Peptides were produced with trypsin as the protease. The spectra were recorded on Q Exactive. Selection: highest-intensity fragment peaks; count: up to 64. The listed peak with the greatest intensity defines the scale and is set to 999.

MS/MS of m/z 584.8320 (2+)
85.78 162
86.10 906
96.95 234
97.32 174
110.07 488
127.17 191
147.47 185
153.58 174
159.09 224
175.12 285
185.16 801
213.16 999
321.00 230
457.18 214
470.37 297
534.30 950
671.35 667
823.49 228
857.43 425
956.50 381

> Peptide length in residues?
Residues: 9.

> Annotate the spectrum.
213.16	b2
534.30	y4
86.10	immonium L/I
185.16	a2
671.35	y5
110.07	immonium H
857.43	y6
956.50	y7
175.12	y1
159.09	immonium W

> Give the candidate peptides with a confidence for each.
LVVWHPYVR (99%)

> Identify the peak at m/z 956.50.
That's y7 at m/z 956.50, in other words the last 7 residues (VWHPYVR), charge 1+.

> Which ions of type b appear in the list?
b2.

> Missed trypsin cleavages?
Zero.

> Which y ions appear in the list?
y1, y4, y5, y6 and y7.